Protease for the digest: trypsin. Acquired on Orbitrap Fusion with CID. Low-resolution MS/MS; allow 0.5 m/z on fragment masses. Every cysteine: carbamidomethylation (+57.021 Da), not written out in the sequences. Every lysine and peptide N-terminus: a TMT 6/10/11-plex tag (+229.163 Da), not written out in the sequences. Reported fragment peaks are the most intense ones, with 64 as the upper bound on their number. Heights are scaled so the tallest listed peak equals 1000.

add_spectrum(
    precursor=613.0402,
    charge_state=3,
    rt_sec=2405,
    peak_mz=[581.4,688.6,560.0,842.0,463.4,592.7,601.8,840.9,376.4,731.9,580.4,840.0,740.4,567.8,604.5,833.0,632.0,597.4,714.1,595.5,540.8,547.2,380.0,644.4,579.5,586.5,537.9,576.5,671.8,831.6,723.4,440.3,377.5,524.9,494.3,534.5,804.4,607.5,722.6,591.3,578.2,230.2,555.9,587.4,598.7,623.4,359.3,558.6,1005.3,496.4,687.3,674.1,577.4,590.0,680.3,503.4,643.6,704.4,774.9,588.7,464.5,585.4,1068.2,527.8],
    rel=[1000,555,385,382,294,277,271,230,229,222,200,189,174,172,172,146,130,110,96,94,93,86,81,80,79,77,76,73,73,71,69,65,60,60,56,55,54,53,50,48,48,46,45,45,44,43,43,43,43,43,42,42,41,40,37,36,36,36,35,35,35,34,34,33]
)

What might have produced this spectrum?
- EHALAQAELLKR - near certain, 98%

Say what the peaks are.
b1 359.3; b5(2+) 376.4; y4(2+) 380.0; b6(2+) 440.3; b2 496.4; y8(2+) 579.5; b4 680.3; y11(2+) or y4-H2O 740.4

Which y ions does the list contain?
y4 and y8.

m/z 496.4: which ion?
The peak at m/z 496.4 is the ion b2, which here means the first 2 residues (EH), charge 1+.